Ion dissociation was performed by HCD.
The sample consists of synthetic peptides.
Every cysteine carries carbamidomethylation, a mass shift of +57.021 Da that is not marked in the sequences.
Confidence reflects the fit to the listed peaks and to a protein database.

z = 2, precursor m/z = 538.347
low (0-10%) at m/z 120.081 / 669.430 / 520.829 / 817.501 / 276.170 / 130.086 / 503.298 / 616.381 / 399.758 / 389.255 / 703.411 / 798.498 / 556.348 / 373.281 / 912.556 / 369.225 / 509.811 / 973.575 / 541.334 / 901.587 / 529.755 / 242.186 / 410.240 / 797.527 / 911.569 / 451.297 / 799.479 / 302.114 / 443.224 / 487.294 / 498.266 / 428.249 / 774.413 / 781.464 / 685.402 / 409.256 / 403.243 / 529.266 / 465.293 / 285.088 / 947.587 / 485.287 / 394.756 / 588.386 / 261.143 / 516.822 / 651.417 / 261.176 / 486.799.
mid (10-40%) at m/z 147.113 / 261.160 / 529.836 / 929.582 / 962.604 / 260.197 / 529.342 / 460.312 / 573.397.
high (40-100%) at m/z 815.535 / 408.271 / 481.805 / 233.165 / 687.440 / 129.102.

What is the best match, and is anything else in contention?
LFKNLSLIK, 99%

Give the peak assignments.
815.535 = y7+ | 408.271 = y7++ | 481.805 = y8++ | 233.165 = a2+ | 687.440 = y6+ | 129.102 = y1-H2O+ | 147.113 = y1+ | 261.160 = b2+ | 529.836 = precursor-NH3++ | 929.582 = b8+ | 962.604 = y8+ | 260.197 = y2+ | 529.342 = precursor-H2O++ | 460.312 = y4+ | 573.397 = y5+ | 120.081 = F immonium | 669.430 = y6-H2O+ | 276.170 = int FK | 130.086 = y1-NH3+ | 503.298 = b4+ | 616.381 = b5+ | 399.758 = y7-NH3++ | 389.255 = b3+ | 703.411 = b6+ | 373.281 = y3+ | 912.556 = b8-NH3+ | 901.587 = a8+ | 242.186 = y2-H2O+ | 797.527 = y7-H2O+ | 911.569 = b8-H2O+ | 799.479 = b7-NH3+ | 428.249 = int NLSL | 685.402 = b6-H2O+ | 465.293 = b8++ | 485.287 = b4-H2O+ | 588.386 = a5+